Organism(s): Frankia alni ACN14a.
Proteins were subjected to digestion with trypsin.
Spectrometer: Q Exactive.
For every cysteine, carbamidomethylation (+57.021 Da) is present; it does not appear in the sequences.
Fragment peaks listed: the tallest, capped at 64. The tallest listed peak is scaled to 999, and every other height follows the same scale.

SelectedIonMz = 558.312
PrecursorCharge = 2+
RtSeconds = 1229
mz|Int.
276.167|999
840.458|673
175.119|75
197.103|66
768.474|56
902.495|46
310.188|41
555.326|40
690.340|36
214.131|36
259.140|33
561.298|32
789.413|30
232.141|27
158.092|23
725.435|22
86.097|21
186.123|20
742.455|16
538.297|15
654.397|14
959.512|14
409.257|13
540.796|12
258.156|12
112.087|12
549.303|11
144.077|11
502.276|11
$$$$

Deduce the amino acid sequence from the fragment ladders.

Neutral mass 1114.609 Da (precursor m/z 558.312, 2+).

y ions, from the C-terminus, starting at water plus a proton (19.018):
y1 175.119: +156.101 = R
y2 276.167: +101.048 = T
y 561.298: +285.131 = maybe E + R, or V + W; order not shown
y 690.340: +129.042 = E
y 789.413: +99.073 = V
y 902.495: +113.082 = L/I
From: last y ion; to: whole peptide (MH+); difference: 213.12 = maybe G + R, or N + V; order not shown

b series from the N-terminal end, starting value H+ (1.007):
b2 214.131: +213.124 = maybe G + R, or N + V; order not shown
b 555.326: +341.195 = an unassigned stretch
b 654.397: +99.071 = V
b 725.435: +71.038 = A
b 840.458: +115.023 = D
From the final b ion to the full peptide (MH+, water subtracted): 257.15 = maybe E + K, or R + T; order not shown

So far the sequence reads [213.124]LVEVADTR, with masses in place of the unread parts. I and L are not distinguished.

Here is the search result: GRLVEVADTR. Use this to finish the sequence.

GR accounts for the 213.124 gap (calc. 213.123).
Whole peptide: calculated 1114.609 Da, measured 1114.609.

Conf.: 0.99
Interpreted peaks:
L/I immonium: 86.097
R-NH3 immonium: 112.087
y1-NH3: 158.092
y1: 175.119
b2-NH3: 197.103
b2: 214.131
y2-H2O: 258.156
y2-NH3: 259.140
y2: 276.167
b3-NH3: 310.188
b4-NH3: 409.257
b5-NH3: 538.297
precursor-H2O^2: 549.303
b5: 555.326
y5: 561.298
b6: 654.397
y6: 690.340
b7: 725.435
y7: 789.413
b8: 840.458
y8: 902.495